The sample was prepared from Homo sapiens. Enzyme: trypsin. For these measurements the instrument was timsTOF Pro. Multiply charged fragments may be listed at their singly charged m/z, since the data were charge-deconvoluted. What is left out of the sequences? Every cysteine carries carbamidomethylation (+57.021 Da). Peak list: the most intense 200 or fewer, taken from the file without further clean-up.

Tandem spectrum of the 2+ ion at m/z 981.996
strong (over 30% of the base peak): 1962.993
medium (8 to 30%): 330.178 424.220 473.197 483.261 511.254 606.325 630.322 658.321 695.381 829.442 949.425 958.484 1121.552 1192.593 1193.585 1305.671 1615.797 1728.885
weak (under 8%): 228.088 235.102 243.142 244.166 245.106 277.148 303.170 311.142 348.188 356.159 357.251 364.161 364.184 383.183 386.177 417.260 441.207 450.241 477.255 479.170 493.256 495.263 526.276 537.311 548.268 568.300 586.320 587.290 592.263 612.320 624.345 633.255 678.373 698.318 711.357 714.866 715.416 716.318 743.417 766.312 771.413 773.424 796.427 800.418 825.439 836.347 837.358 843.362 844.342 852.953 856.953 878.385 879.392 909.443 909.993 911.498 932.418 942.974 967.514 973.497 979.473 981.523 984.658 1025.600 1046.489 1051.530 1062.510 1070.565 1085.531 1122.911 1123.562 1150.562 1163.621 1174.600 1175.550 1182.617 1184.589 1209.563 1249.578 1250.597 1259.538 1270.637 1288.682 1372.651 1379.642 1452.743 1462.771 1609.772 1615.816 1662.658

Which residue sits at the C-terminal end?
Lysine, symbol K.

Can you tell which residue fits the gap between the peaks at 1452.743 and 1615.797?
Observed difference: 163.054. Matching residue: tyrosine (Y). Residue mass: 163.063.

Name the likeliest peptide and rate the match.
1. FSLYFLAYEDKNDIPK (confidence 0.99)

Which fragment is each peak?
p at 1962.99, b3-H2O at 330.18, y9 at 1121.55, b4 at 511.25, y10 at 1192.59, y8 at 958.48, y7 at 829.44, y11 at 1305.67, y14 at 1728.89, a4 at 483.26, y13 at 1615.80, int. LYF at 424.22, b5 at 658.32, int. DKND at 473.20, b3 at 348.19, a6 at 743.42, int. YFLA at 495.26, y5 at 586.32, b6 at 771.41, y2 at 244.17, y3 at 357.25, p-NH3++ at 973.50, int. LYFL at 537.31, y10-NH3 at 1175.55, y12 at 1452.74, b10 at 1249.58

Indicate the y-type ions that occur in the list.
y2, y3, y5, y7, y8, y9, y10, y11, y12, y13 and y14.

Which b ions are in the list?
b3, b4, b5, b6 and b10.

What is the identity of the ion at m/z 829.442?
That peak, m/z 829.442, is y7: the last 7 residues (DKNDIPK), charge 1+.

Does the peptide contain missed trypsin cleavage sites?
1 altogether: after K11.